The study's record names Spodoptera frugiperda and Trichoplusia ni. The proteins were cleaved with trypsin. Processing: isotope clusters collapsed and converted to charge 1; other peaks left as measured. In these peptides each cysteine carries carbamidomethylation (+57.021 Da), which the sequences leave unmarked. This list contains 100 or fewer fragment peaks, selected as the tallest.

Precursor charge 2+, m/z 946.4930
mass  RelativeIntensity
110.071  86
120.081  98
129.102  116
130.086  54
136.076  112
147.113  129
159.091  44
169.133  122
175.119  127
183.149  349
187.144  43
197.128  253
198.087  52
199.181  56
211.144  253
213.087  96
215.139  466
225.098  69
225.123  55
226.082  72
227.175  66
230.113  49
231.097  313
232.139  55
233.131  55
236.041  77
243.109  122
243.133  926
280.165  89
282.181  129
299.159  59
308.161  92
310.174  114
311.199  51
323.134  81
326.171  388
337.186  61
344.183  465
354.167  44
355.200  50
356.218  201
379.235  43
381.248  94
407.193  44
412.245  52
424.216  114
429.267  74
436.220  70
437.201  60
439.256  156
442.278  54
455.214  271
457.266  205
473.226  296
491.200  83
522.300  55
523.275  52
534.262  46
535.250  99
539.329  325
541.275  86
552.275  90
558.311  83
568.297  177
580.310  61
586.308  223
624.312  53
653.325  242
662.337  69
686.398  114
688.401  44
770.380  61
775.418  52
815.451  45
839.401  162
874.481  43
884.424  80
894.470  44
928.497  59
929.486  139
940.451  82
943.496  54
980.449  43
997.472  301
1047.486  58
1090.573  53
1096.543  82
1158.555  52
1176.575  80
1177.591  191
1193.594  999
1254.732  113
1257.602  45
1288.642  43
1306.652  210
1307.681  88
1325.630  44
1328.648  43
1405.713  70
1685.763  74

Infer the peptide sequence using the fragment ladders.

Precursor: m/z 946.4930; charge: 2+; neutral mass: 1890.971 Da.

In the y series, reading runs from the C-terminus and begins at water plus a proton (19.018):
y1 147.113: +128.095 = K
y2 310.174: +163.061 = Y
y3 424.216: +114.042 = N
y4 552.275: +128.059 = Q
y5 653.325: +101.050 = T
y6 839.401: +186.076 = W
y7 940.451: +101.050 = T
y8 997.472: +57.021 = G
y9 1096.543: +99.071 = V
y10 1193.594: +97.051 = P
MH+ minus the last y ion: 698.38 = unidentified residues

b series from the N-terminal end, starting value H+ (1.007):
b2 243.133: +242.126 = a gap, perhaps E + L/I, or K + N
b3 356.218: +113.085 = L/I
b4 457.266: +101.048 = T
b5 586.308: +129.042 = E

Across the two ladders, b 586.308 to the complement of y 1193.594: 113.08 = L/I

Combined: [242.126]LTELPVGTWTQNYK. These steps give only the mass of each gap. Any L could be I.

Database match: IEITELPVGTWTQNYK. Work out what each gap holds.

The gap of 242.126 is IE, calculated 242.127.
Its calculated mass is 1890.973 Da, and the precursor gives 1890.971.

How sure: 99%
Peak labels:
129.102,y(1)-H2O
130.086,y(1)-NH3
136.076,imm. Y
147.113,y(1)
159.091,imm. W
169.133,int PV-CO
183.149,int LP-CO
197.128,int PV
211.144,int LP
213.087,int TE-H2O
215.139,a(2)
225.123,b(2)-H2O
230.113,int TQ
231.097,int TE
243.109,int QN
243.133,b(2)
310.174,y(2)
326.171,int EIT-H2O
344.183,int EIT
355.200,int PVGT
356.218,b(3)
407.193,y(3)-NH3
424.216,y(3)
429.267,a(4)
439.256,b(4)-H2O
457.266,b(4)
473.226,int EITE
534.262,y(4)-H2O
535.250,y(4)-NH3
541.275,int PVGTW
552.275,y(4)
558.311,a(5)
568.297,b(5)-H2O
586.308,b(5)
653.325,y(5)
839.401,y(6)
940.451,y(7)
980.449,y(8)-NH3
997.472,y(8)
1096.543,y(9)
1176.575,y(10)-NH3
1193.594,y(10)